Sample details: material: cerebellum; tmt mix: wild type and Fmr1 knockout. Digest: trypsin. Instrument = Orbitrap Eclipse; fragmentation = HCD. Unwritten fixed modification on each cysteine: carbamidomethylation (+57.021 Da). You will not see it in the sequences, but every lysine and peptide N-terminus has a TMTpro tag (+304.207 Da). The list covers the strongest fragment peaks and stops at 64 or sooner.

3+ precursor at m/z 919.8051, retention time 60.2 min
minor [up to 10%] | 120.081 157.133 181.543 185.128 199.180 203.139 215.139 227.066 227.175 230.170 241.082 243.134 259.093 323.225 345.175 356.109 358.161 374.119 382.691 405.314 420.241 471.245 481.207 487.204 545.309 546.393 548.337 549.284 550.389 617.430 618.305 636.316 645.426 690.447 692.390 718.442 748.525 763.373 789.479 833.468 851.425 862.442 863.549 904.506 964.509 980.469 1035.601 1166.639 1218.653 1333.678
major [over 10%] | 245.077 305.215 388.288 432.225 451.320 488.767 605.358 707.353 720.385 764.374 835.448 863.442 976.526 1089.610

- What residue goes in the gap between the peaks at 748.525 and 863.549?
  The match is aspartate (D): gap 115.024, residue mass 115.027.

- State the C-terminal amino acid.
  Leucine or isoleucine, i.e. L/I.

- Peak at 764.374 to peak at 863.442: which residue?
  Subtraction gives 99.068, which matches the residue mass of valine (V) (99.068).

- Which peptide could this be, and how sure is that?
  DESAGVILEDEEMDGDKLAI, 0.99

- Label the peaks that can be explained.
  y2-H2O (185.128), int. IL-CO (199.180), y2 (203.139), int. LE-CO (215.139), int. ED-H2O (227.066), int. IL (227.175), int. EE-H2O (241.082), int. LE (243.134), int. ED (245.077), int. EE (259.093), tag ion (305.215), int. EDE-H2O (356.109), int. LED (358.161), int. EDE (374.119), b1 (420.241), int. ILED (471.245), int. LEDE (487.204), int. KL (546.393), int. DK (548.337), b2 (549.284), int. GDK (605.358), int. KLA (617.430), b3-H2O (618.305), b3 (636.316), b4 (707.353), int. GDKL (718.442), int. DGDK (720.385), y4 (748.525), b5 (764.374), a6 (835.448), b6 (863.442), y5 (863.549), b7 (976.526), y7 (1035.601), b8 (1089.610), y8 (1166.639), b9 (1218.653), b10 (1333.678)